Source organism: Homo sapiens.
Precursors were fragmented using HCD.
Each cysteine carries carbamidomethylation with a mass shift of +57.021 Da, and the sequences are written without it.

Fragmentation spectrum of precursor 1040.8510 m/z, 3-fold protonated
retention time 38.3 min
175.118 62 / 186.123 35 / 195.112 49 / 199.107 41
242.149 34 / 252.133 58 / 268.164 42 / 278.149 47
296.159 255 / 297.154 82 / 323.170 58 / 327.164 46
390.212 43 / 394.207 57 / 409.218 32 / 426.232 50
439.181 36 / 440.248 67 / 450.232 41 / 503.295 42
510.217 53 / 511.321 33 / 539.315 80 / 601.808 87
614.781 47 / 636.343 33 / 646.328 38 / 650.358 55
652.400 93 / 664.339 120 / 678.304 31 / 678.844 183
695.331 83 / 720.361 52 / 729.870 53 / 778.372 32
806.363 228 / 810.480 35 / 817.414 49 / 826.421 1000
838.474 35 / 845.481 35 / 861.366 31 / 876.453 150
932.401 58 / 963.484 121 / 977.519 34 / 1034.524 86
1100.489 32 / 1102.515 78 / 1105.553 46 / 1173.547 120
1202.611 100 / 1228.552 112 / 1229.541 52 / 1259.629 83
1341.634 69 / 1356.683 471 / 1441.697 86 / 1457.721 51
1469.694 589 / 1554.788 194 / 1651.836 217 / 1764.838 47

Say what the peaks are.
{"175.118": "y1 +R", "409.218": "y3 +SF", "650.358": "y5 +QL", "876.453": "y7 +PE", "963.484": "y8 +S", "1034.524": "y9 +A", "1105.553": "y10 +A", "1202.611": "y11 +P", "601.808": "y11++", "1259.629": "y12 +G", "1356.683": "y13 +P", "678.844": "y13++", "1457.721": "y14 +T", "1554.788": "y15 +P", "1651.836": "y16 +P", "826.421": "y16++", "242.149": "b3 +AAV", "440.248": "b5 +PT", "664.339": "b7 +SH", "1102.515": "b11", "1173.547": "b12 +A", "1341.634": "b14 +PA", "1469.694": "b15 +Q", "1764.838": "b18 +PPT", "720.361": "y14-H2O++", "817.414": "y16-H2O++", "646.328": "b7-H2O", "636.343": "a7", "1441.697": "a15", "195.112": "int(PP)", "199.107": "int(PT)", "252.133": "int(PGP)", "268.164": "int(AVP)", "278.149": "int(PPT-H2O)", "296.159": "int(PPT)", "297.154": "int(PAQ)", "323.170": "int(QPP)", "327.164": "int(PAAS)", "394.207": "int(PAQP)", "439.181": "int(PPED)", "450.232": "int(PPTPG)", "510.217": "int(PPEDA)"}

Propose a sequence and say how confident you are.
AAVPTSHPPEDAPAQPPTPGPAASPEQLSFR
Estimated probability: 99%

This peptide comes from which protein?
Protein scribble homolog (SCRIB, Q14160), residues 1325 to 1355.

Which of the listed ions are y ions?
y1, y3, y5, y7, y8, y9, y10, y11, y12, y13, y14, y15 and y16.

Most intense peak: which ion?
m/z 826.421 is labelled y16++, which refers to the last 16 residues (PPTPGPAASPEQLSFR), charge 2+.

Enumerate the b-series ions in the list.
b3, b5, b7, b11, b12, b14, b15 and b18.